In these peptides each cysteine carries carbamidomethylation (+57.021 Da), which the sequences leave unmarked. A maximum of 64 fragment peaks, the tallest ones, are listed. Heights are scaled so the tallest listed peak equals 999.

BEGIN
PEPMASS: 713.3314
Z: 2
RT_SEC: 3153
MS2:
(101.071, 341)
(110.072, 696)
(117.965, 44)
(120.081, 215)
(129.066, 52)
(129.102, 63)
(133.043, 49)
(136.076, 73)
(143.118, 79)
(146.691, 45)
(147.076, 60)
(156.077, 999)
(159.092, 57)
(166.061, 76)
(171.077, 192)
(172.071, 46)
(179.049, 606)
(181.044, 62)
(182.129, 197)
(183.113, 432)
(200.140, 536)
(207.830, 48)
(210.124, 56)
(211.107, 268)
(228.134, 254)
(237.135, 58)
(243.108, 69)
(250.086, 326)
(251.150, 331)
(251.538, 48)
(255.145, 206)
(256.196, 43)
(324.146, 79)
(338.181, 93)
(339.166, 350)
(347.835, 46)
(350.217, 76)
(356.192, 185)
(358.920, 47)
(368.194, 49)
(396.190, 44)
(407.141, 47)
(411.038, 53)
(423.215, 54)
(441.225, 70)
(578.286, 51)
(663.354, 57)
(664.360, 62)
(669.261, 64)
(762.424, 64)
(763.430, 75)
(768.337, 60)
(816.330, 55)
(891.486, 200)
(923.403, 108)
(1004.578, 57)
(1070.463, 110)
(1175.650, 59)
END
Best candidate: QVQFSEEHWVH
How sure: confident, 99%
Modifications: none
Molecular formula: C65H88N18O19
Monoisotopic mass: 1424.6473 Da
Bonds covered: 7 of 10
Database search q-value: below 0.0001
Taxon: Homo sapiens
Cleavage: one end was not made by the enzyme
Explained peaks: 156.077 = y1, 255.145 = y2, 441.225 = y3, 578.286 = y4, 923.403 = y7, 1070.463 = y8, 228.134 = b2, 356.192 = b3, 237.135 = y2-H2O, 423.215 = y3-H2O, 210.124 = b2-H2O, 211.107 = b2-NH3, 338.181 = b3-H2O, 339.166 = b3-NH3, 101.071 = a1, 200.140 = a2, 324.146 = HW internal, 110.072 = Imm-H, 120.081 = Imm-F, 159.092 = Imm-W

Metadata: Derived from Homo sapiens. Recorded for this sample: material: brain microvessels; extract: tryptic peptides (FASP). Protein digestion was performed with trypsin. Fragment spectra were generated by HCD and measured on Q Exactive HF.